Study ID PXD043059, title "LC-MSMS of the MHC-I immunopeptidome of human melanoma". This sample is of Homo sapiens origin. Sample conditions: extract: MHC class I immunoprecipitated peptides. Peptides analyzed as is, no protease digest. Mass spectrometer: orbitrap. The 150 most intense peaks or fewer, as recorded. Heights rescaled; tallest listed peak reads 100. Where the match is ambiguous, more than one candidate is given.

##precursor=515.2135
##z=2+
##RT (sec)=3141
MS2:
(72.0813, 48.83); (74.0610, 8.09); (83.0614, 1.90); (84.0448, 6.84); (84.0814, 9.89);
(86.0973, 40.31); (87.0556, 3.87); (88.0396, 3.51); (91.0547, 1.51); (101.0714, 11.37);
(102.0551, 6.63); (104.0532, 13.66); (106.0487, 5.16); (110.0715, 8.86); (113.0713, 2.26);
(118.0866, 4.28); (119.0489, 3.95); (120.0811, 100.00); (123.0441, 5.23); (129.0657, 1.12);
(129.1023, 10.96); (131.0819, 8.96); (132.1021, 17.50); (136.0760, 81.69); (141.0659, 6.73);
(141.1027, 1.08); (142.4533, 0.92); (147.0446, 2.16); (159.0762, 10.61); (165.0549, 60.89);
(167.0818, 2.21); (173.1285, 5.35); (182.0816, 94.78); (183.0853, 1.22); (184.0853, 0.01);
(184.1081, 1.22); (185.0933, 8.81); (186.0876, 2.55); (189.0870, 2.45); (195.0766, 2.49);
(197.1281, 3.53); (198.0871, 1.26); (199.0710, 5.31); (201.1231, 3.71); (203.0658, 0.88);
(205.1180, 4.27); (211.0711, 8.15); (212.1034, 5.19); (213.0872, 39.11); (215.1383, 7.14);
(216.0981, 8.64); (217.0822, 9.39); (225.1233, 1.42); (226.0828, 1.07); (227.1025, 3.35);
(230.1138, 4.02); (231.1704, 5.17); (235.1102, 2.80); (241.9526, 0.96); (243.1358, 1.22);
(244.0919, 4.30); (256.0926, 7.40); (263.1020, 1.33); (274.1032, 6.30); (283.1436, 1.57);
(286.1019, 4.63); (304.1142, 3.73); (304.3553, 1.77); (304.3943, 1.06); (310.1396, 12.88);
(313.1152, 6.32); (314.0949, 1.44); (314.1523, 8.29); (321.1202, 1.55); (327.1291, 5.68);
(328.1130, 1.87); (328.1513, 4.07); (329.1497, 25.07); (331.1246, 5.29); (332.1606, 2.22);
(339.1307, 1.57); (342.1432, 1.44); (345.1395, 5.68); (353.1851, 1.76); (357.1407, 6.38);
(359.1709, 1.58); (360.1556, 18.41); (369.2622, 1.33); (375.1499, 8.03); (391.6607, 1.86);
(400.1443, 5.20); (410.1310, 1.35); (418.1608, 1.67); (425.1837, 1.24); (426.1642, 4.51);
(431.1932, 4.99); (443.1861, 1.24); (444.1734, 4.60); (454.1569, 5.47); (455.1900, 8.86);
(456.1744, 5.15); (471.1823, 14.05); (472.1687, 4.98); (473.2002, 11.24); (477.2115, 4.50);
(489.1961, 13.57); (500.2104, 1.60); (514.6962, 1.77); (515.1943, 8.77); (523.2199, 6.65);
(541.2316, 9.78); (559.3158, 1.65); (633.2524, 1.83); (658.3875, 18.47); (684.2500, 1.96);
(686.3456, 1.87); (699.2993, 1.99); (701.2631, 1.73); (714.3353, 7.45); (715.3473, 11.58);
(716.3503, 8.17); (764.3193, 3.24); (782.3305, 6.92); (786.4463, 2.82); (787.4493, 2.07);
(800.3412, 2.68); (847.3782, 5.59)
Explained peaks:
  182.0816 y1 +Y
  329.1497 y2 +F
  444.1734 y3 +D
  541.2316 y4 +P
  159.0762 b2 +AS
  274.1032 b3 +D
  375.1499 b4 +T
  489.1961 b5 +N
  701.2631 b7 +PD
  426.1642 y3-H2O
  523.2199 y4-H2O
  141.0659 b2-H2O
  256.0926 b3-H2O
  357.1407 b4-H2O
  471.1823 b5-H2O
  472.1687 b5-NH3
  684.2500 b7-NH3
  131.0819 a2
  184.1081 int(NP-CO)
  185.0933 int(PD-CO)
  189.0870 int(DT-CO)
  198.0871 int(TN-H2O)
  199.0710 int(DT-H2O)
  203.0658 int(SD)
  212.1034 int(NP)
  213.0872 int(PD)
  216.0981 int(TN)
  217.0822 int(DT)
  263.1020 int(DF)
  286.1019 int(SDT-H2O)
  304.1142 int(SDT)
  313.1152 int(DTN-H2O)
  327.1291 int(NPD)
  331.1246 int(DTN)
  360.1556 int(PDF)
  74.0610 immonium T
  87.0556 immonium N
  88.0396 immonium D
  120.0811 immonium F
  136.0760 immonium Y
  183.0853 y1 13C
Peptide call: ASDTNPDFY
Assignment confidence: 99%
Calculated mass: 1028.4087 Da
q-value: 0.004
Organism: Homo sapiens
Precursor neutral mass: 1028.412 Da
Stretches of unproven order: A1-S2